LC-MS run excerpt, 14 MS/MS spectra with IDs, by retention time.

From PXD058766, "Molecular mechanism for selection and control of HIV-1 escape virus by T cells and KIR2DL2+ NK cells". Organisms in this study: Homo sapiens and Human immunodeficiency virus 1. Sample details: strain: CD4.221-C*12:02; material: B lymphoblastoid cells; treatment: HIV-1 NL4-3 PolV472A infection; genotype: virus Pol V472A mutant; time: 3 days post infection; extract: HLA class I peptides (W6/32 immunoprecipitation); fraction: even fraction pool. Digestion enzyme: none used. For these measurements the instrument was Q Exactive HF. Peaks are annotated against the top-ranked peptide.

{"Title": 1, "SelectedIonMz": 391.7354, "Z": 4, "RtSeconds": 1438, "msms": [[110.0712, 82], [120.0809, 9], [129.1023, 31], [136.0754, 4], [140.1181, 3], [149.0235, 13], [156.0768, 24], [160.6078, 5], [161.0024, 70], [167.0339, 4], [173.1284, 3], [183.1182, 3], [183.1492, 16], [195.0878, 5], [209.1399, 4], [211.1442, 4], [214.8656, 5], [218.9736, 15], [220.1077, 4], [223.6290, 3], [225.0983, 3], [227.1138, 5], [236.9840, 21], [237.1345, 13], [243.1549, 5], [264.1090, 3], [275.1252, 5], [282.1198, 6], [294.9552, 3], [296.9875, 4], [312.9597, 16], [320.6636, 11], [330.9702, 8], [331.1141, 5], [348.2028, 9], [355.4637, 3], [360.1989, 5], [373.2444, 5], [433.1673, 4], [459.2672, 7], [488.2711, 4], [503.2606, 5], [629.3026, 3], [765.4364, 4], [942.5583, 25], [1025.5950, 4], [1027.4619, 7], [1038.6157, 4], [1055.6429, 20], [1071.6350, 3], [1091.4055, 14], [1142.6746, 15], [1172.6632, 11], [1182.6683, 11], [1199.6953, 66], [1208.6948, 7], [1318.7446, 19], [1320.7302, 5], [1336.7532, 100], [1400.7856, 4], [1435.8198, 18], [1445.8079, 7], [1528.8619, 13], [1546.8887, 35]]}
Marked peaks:
- y3, 360.1989
- y4, 459.2672
- y9, 942.5583
- y10, 1055.6429
- y11, 1142.6746
- y12, 1199.6953
- y13, 1336.7532
- y14, 1435.8198
- b3^2+, 183.1182
- y10-17, 1038.6157
- y12-17, 1182.6683
- y13-18, 1318.7446
- b2-17, 211.1442
- b3-17, 348.2028
- int. HG, 195.0878
- int. VH-28, 209.1399
- int. VH, 237.1345
- int. HGS-18, 264.1090
- int. HGS, 282.1198
- H immonium, 110.0712
ID: KVHGSLARAGKVRGQ 0.99

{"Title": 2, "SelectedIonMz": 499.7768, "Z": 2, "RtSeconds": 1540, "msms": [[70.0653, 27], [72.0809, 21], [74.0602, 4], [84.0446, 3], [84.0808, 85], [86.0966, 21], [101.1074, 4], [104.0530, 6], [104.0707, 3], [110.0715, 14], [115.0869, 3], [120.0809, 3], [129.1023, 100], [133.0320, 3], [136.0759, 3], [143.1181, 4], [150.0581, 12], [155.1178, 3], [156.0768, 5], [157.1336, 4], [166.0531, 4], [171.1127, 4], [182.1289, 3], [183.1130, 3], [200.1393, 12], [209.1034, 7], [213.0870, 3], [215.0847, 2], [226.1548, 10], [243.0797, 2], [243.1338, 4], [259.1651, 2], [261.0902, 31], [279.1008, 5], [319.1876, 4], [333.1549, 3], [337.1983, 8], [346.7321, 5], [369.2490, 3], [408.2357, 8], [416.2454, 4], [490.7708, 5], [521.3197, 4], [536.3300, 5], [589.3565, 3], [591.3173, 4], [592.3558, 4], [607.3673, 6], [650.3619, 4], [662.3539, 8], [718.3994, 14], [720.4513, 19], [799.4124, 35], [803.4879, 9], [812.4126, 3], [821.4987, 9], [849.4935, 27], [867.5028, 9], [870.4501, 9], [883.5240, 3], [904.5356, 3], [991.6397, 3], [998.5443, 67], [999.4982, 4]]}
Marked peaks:
- y1, 150.0581
- y2, 279.1008
- y5, 591.3173
- y6, 662.3539
- y7, 799.4124
- y8, 870.4501
- b2, 200.1393
- b3, 337.1983
- b4, 408.2357
- b5, 536.3300
- b6, 607.3673
- b7, 720.4513
- b8, 849.4935
- y2-18, 261.0902
- b2-18, 182.1289
- b2-17, 183.1130
- b3-18, 319.1876
- b6-18, 589.3565
- b8-18^2+, 416.2454
- a1, 101.1074
- a8, 821.4987
- prec-18^2+, 490.7708
- prec, 998.5443
- E-18 immonium, 84.0446
- K-17 immonium, 84.0808
- L/I immonium, 86.0966
- M immonium, 104.0530
- H immonium, 110.0715
ID: KAHAKAIEM 0.99

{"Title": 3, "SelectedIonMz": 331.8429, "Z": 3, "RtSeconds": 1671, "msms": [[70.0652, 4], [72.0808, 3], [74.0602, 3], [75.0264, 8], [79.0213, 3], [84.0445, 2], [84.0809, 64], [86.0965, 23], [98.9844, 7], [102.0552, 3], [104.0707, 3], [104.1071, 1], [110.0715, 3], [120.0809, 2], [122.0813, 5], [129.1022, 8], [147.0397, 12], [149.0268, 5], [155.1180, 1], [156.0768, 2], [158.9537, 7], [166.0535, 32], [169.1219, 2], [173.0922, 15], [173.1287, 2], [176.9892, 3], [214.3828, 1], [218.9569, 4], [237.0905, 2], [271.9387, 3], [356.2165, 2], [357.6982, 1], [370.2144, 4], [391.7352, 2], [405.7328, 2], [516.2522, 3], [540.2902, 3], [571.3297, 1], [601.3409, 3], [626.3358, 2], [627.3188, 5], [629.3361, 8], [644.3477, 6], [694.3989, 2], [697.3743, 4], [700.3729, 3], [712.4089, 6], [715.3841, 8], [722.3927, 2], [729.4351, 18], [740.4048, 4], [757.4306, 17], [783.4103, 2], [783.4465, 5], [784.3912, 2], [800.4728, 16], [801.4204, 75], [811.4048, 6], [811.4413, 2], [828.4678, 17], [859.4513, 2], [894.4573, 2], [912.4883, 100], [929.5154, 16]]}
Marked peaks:
- y1, 166.0535
- y2, 237.0905
- b6, 644.3477
- b7, 757.4306
- b8, 828.4678
- y1-64, 102.0552
- y2-64, 173.0922
- y8-64, 801.4204
- b5-17, 540.2902
- b6-18, 626.3358
- b6-17, 627.3188
- b7-17, 740.4048
- b7-18^2+, 370.2144
- b8-17, 811.4413
- b8-18^2+, 405.7328
- a7, 729.4351
- a8, 800.4728
- Q-17 immonium, 84.0445
- K-17 immonium, 84.0809
- L/I immonium, 86.0965
ID: KSRQGSLAM[Oxidation] 0.90

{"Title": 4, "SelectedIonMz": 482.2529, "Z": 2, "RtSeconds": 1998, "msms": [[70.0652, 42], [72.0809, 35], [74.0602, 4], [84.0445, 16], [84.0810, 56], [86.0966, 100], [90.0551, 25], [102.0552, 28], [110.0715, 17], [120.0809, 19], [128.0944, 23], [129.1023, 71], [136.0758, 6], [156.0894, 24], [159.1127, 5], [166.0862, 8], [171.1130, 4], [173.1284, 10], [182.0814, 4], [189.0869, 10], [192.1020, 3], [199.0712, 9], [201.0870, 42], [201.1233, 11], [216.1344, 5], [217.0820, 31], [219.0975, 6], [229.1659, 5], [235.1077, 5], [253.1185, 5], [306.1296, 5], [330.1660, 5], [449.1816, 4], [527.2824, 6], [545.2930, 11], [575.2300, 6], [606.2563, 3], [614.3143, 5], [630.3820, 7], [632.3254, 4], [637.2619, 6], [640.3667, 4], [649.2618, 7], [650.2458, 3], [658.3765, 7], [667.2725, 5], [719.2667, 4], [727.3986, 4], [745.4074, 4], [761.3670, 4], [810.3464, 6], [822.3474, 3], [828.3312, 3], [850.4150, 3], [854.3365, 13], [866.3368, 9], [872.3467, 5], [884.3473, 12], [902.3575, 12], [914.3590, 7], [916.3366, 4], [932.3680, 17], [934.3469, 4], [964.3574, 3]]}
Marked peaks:
- y1, 90.0551
- y2, 219.0975
- y3, 306.1296
- y8, 850.4150
- b2, 201.1233
- b5, 545.2930
- b6, 658.3765
- b7, 745.4074
- y2-18, 201.0870
- b5-18, 527.2824
- b6-18, 640.3667
- b7-18, 727.3986
- a2, 173.1284
- a6, 630.3820
- int. SEI, 330.1660
- E-18 immonium, 84.0445
- K-17 immonium, 84.0810
- L/I immonium, 86.0966
- E immonium, 102.0552
ID: LSKSEISEA 0.99

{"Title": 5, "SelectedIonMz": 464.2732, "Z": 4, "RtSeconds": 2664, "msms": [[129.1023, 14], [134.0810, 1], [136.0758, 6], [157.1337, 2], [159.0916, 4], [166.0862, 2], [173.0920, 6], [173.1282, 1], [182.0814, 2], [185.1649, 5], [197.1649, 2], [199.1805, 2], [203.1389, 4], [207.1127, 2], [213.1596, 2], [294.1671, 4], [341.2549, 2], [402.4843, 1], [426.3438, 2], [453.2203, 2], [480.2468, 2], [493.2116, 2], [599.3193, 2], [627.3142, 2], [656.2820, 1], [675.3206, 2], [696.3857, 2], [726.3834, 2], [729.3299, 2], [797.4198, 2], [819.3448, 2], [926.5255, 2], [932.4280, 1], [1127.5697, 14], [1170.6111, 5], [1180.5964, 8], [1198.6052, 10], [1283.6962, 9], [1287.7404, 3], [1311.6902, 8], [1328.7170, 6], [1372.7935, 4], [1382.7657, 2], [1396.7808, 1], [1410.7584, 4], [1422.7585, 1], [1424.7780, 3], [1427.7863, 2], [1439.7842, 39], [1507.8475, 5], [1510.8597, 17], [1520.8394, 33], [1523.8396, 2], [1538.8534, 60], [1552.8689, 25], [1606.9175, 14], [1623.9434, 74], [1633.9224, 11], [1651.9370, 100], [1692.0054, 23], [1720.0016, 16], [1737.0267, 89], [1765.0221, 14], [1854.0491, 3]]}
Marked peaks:
- y2, 203.1389
- b4, 453.2203
- b6, 729.3299
- b9, 1127.5697
- b10, 1198.6052
- b11, 1311.6902
- b12, 1439.7842
- b13, 1538.8534
- b14, 1651.9370
- b15, 1765.0221
- b10-18, 1180.5964
- b12-17, 1422.7585
- b13-18, 1520.8394
- b14-18, 1633.9224
- a10, 1170.6111
- a11, 1283.6962
- a13, 1510.8597
- a14, 1623.9434
- a15, 1737.0267
- int. VI-28, 185.1649
- int. VI, 213.1596
- int. IKV, 341.2549
ID: [Gln->pyro-Glu]-QARNFERNKAIKVIIA 0.99
Probably mixed in: RHWFVAKLYMNTHPG (4+), giving y2 173.0920, b2 294.1671, b3 480.2468, b4 627.3142, y6 656.2820, b5 726.3834, b6 797.4198, y7 819.3448, y8 932.4280

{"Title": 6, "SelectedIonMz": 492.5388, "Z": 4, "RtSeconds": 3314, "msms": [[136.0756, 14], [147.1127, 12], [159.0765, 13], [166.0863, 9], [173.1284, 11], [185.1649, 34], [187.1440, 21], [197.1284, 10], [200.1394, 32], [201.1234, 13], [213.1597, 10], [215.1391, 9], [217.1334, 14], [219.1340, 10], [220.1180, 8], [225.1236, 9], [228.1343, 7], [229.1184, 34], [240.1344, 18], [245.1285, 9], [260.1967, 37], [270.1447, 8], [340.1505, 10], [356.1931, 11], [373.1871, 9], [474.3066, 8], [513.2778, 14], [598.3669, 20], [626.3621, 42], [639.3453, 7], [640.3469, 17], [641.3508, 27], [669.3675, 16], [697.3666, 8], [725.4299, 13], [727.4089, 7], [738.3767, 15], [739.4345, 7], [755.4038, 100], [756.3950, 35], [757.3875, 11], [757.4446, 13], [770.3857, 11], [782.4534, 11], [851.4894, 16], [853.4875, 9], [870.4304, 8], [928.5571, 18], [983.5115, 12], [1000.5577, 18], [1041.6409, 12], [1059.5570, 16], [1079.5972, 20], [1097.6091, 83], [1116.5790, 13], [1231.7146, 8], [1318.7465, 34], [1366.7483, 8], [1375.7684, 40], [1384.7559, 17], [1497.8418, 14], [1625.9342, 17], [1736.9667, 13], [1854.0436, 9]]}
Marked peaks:
- y2, 219.1340
- y3, 356.1931
- y6, 725.4299
- y7, 853.4875
- y8, 1000.5577
- y9, 1097.6091
- y12, 1384.7559
- y13, 1497.8418
- y14, 1625.9342
- y16, 1854.0436
- b2, 213.1597
- b7, 757.4446
- y2-18, 201.1234
- y9-18, 1079.5972
- y12-18, 1366.7483
- y15-18, 1736.9667
- b7-18, 739.4345
- a2, 185.1649
- int. PFQ, 373.1871
ID: IVEKLSSLPFQKIQHSI 0.99

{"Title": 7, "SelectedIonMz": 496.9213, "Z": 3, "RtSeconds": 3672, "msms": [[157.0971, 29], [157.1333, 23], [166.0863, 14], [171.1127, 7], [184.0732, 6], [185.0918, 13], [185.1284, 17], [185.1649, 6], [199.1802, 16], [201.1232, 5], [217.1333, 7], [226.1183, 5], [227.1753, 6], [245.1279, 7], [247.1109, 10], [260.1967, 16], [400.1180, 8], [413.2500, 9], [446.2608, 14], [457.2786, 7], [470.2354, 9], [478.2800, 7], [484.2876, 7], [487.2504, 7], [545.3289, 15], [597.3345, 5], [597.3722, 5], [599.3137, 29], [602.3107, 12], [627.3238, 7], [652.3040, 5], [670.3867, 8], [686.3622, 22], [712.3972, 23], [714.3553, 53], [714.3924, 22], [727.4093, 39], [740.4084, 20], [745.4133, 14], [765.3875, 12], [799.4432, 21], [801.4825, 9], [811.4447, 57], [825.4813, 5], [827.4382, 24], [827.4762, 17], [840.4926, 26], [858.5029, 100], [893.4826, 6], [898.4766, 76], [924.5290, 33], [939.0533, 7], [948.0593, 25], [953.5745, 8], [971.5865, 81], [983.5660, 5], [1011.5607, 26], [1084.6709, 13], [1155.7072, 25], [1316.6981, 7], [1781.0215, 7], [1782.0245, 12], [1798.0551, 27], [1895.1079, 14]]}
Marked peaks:
- y6, 652.3040
- y7, 765.3875
- y8, 893.4826
- y10^2+, 602.3107
- y11, 1316.6981
ID: GDIYFKLFRASGD 0.90
Probably mixed in: SPERPFLAILGGAKVADKI (4+), giving b2 185.0918, y2 260.1967, y4 446.2608, b4 470.2354, y5 545.3289, b6 714.3553, y8 801.4825, b7 827.4382, y9 858.5029, b8 898.4766, y10 971.5865, b9 1011.5607, y11 1084.6709, y12 1155.7072, y17 1798.0551, y18 1895.1079

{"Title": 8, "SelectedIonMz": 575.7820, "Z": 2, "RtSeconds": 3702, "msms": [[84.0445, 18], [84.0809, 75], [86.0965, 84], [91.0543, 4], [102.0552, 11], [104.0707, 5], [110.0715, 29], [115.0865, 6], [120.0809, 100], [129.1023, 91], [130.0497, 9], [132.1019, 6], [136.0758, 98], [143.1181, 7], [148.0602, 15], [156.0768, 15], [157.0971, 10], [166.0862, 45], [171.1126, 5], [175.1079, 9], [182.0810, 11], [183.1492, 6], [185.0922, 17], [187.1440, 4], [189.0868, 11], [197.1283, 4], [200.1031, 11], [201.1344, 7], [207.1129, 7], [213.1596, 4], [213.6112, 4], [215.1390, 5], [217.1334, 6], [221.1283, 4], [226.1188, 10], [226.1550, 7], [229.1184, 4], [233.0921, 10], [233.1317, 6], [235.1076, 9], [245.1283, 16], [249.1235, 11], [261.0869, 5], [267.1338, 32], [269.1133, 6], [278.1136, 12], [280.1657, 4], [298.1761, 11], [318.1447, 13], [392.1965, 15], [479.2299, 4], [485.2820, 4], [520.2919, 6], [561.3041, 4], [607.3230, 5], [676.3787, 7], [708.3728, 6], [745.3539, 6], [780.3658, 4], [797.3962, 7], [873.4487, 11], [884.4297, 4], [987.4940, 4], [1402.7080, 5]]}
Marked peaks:
- y1, 166.0862
- y2, 267.1338
- y6, 745.3539
- y7, 873.4487
- y8, 987.4940
- b2, 278.1136
- b6, 797.3962
- b7, 884.4297
- y2-18, 249.1235
- b2-17, 261.0869
- b6-17, 780.3658
- int. PFF, 392.1965
- int. PFFS, 479.2299
- int. KPFF, 520.2919
- K-17 immonium, 84.0809
- F immonium, 120.0809
- Y immonium, 136.0758
ID: YNKPFFSTF 0.99

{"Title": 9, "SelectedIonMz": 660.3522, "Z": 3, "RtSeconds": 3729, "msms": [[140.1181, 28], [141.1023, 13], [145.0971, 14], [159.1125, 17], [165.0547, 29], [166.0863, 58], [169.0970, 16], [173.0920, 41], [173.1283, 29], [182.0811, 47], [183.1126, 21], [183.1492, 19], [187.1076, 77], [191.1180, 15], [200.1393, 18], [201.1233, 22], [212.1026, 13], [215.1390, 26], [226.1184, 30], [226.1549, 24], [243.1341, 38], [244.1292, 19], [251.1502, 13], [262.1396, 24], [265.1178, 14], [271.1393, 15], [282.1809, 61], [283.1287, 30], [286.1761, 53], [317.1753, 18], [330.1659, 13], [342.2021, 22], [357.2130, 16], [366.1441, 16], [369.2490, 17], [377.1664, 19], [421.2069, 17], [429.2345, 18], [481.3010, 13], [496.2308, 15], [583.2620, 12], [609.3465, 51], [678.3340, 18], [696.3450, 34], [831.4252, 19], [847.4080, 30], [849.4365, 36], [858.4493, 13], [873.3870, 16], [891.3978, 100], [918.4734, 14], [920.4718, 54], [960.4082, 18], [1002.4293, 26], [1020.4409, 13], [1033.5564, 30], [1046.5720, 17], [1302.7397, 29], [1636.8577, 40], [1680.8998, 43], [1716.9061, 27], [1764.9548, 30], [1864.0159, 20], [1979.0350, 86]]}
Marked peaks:
- y2, 262.1396
- y3, 377.1664
- y8, 918.4734
- y9, 1046.5720
- y13, 1636.8577
- y14, 1764.9548
- y15, 1864.0159
- y2-18, 244.1292
- a2, 187.1076
- prec, 1979.0350
ID: DVKIQWYKDSLLLDKD 0.90

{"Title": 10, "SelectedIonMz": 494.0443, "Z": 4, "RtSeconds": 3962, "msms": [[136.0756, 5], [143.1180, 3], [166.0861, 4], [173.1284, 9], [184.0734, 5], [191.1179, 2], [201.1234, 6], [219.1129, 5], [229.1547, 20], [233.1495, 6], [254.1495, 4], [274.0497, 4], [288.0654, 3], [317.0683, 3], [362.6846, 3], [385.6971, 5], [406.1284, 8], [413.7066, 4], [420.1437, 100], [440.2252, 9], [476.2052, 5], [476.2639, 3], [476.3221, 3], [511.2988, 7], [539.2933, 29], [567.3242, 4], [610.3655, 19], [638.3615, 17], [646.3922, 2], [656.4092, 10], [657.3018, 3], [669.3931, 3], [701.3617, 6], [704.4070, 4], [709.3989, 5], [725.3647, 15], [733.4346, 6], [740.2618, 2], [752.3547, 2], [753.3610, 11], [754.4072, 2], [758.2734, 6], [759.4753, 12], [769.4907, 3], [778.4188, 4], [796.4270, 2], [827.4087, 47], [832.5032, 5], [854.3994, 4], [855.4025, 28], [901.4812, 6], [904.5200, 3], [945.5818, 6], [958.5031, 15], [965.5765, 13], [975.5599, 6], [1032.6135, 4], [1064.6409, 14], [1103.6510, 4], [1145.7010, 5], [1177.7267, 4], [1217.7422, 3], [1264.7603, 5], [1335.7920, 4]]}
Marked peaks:
- y2, 233.1495
- y8, 965.5765
- y9, 1064.6409
- y10, 1177.7267
- y11, 1264.7603
- y12, 1335.7920
- b4, 440.2252
- b5, 539.2933
- b6, 638.3615
- b7, 709.3989
- b8, 796.4270
- y4-17^2+, 229.1547
- b8-18, 778.4188
- a5, 511.2988
- a6, 610.3655
- int. PRDVV, 567.3242
ID: APRDVVASLVSTRFIKLT 0.90

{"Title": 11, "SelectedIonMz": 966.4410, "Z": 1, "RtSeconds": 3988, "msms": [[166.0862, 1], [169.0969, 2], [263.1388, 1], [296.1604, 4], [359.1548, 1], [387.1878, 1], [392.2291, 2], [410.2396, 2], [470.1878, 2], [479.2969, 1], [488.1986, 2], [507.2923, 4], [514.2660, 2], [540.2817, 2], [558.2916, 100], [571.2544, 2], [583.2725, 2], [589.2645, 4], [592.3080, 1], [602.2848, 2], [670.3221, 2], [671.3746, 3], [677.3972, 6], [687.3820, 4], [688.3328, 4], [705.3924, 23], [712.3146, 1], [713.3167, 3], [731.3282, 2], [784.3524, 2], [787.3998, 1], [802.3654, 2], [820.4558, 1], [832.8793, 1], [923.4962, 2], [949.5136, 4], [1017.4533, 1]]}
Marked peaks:
- y1, 166.0862
- b4, 359.1548
- b5, 488.1986
- b5-18, 470.1878
- b6-18, 583.2725
- b7-18, 712.3146
ID: TAADELEAF 0.90

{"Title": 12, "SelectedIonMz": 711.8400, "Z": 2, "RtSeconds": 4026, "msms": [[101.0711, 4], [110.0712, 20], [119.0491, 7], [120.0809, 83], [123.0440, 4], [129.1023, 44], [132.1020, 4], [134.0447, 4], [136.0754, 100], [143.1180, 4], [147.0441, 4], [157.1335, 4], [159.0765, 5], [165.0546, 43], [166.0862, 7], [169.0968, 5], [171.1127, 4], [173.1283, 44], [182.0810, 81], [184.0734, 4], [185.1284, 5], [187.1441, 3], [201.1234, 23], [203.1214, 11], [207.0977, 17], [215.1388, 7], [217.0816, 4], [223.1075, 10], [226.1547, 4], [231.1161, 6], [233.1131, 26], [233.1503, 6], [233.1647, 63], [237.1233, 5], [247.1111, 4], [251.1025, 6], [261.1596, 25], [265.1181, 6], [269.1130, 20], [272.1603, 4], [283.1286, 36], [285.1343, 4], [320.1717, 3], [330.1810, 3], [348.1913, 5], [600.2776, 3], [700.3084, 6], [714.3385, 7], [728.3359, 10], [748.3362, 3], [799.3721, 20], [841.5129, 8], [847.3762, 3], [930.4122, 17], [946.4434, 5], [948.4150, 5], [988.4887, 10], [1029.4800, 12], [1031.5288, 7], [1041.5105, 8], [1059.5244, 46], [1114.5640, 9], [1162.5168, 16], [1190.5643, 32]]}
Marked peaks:
- y1, 134.0447
- y2, 233.1131
- y6, 700.3084
- y7, 847.3762
- y8, 946.4434
- y10, 1162.5168
- b2, 261.1596
- b3, 348.1913
- b8, 988.4887
- b9, 1059.5244
- b10, 1190.5643
- b3-18, 330.1810
- b9-18, 1041.5105
- a2, 233.1647
- a9, 1031.5288
- Q immonium, 101.0711
- H immonium, 110.0712
- F immonium, 120.0809
ID: FLSEVFHQAMVD 0.99

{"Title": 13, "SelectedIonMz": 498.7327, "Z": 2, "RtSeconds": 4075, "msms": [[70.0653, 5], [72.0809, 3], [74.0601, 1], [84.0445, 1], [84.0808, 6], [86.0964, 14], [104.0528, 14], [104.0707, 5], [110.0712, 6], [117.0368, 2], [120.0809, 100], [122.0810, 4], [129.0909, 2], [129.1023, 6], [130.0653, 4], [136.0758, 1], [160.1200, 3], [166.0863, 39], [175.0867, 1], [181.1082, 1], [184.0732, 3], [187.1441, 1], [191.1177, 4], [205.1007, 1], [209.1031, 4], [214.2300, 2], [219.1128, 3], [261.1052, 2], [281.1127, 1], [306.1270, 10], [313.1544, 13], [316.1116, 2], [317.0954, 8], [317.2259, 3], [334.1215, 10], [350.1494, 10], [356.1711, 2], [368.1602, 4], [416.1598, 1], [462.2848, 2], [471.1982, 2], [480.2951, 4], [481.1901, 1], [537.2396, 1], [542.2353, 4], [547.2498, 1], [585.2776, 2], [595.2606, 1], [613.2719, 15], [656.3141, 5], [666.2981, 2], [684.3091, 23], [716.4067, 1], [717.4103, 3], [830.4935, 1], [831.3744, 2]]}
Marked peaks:
- y1, 166.0863
- y2, 313.1544
- b2, 209.1031
- b3, 356.1711
- b4, 471.1982
- b5, 542.2353
- b6, 613.2719
- b7, 684.3091
- b8, 831.3744
- b6-18, 595.2606
- b7-18, 666.2981
- a2, 181.1082
- a6, 585.2776
- a7, 656.3141
- int. AF-28, 191.1177
- int. AF, 219.1128
- H immonium, 110.0712
- F immonium, 120.0809
ID: HAFDAAAFF 0.99

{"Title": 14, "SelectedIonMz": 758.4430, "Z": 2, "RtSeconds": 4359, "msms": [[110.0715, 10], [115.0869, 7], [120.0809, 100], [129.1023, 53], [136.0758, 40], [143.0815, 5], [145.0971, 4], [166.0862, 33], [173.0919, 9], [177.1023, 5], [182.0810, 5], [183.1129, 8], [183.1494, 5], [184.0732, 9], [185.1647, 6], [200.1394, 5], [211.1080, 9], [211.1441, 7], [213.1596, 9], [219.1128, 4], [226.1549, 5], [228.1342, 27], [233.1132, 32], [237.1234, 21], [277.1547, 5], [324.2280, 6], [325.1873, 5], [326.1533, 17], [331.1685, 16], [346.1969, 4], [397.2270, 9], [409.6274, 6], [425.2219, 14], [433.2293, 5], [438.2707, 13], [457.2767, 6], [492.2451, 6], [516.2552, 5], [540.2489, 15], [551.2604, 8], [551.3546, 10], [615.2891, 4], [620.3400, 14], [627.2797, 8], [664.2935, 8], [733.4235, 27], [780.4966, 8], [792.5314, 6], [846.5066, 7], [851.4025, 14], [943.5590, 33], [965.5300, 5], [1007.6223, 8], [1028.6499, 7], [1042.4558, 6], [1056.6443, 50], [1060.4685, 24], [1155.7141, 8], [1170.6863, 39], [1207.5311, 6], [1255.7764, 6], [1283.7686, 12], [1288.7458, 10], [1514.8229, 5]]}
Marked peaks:
- y2, 233.1132
- y3, 346.1969
- y9, 965.5300
- y12, 1288.7458
- b2, 228.1342
- b3, 325.1873
- b4, 438.2707
- b5, 551.3546
- b7, 792.5314
- b10, 1007.6223
- b11, 1170.6863
- b12, 1283.7686
- b2-17, 211.1080
- a2, 200.1394
- a12, 1255.7764
- int. PLI, 324.2280
- Y immonium, 136.0758
ID: LNPLIKLSGAYLVD 0.99